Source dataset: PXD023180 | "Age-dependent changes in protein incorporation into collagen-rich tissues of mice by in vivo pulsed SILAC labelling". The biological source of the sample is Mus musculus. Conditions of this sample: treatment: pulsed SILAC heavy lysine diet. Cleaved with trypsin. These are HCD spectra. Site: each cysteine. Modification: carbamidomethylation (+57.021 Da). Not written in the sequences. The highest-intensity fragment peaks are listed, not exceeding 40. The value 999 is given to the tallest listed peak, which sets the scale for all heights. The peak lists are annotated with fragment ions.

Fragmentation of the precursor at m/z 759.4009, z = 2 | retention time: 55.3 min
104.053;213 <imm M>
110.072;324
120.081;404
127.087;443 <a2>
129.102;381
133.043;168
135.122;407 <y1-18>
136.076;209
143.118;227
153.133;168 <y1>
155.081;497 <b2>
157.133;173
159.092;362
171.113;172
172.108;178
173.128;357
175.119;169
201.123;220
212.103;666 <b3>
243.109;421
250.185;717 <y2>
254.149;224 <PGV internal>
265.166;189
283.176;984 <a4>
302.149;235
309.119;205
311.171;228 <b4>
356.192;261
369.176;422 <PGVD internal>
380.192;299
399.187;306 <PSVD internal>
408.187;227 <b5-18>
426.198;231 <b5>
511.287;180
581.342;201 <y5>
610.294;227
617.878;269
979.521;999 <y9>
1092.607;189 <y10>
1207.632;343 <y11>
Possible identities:
  GPGVDLPSVDLSMPK[+6.0201]: almost certain
Modifications: a heavy SILAC label on K15 | Chemical formula: C60[13C]6H110N16O22S | Calculated monoisotopic mass: 1516.7903 Da | Explained intensity: 57% | Bonds covered: 8 of 14 | Protein's organism: Mus musculus | Neutral mass: 1516.787 Da | Stretches of unproven order: G1-P2, P7-D10, L11-M13